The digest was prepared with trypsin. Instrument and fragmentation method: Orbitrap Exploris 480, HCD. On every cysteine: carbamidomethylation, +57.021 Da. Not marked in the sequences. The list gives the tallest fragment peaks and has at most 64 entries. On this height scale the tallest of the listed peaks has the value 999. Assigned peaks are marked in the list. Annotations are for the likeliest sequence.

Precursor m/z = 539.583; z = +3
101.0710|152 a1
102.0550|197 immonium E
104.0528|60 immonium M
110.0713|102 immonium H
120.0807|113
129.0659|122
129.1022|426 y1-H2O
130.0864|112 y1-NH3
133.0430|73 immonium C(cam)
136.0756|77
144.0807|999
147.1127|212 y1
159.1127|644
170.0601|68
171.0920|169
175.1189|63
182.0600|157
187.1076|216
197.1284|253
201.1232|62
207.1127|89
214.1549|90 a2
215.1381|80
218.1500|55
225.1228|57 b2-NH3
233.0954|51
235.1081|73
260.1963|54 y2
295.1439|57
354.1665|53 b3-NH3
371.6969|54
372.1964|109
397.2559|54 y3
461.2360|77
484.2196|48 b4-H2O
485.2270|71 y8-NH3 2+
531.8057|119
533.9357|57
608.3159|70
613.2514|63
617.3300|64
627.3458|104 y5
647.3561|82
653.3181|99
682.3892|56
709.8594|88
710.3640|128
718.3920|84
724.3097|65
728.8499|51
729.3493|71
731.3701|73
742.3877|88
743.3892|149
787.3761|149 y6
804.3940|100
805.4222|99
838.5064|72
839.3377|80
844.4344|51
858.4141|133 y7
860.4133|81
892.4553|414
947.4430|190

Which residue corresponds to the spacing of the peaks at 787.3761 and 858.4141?
A residue mass of 71.0371, that of alanine (A), matches the observed gap of 71.0380.

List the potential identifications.
QIEMEQACTEHLK
P(correct): 99%

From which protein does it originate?
Glycosyltransferase family 2 protein (DWW10_01380, A0A412YLL5, Bacteroides intestinalis), residues 210 to 222; the same sequence is also encoded elsewhere (other genes: 6).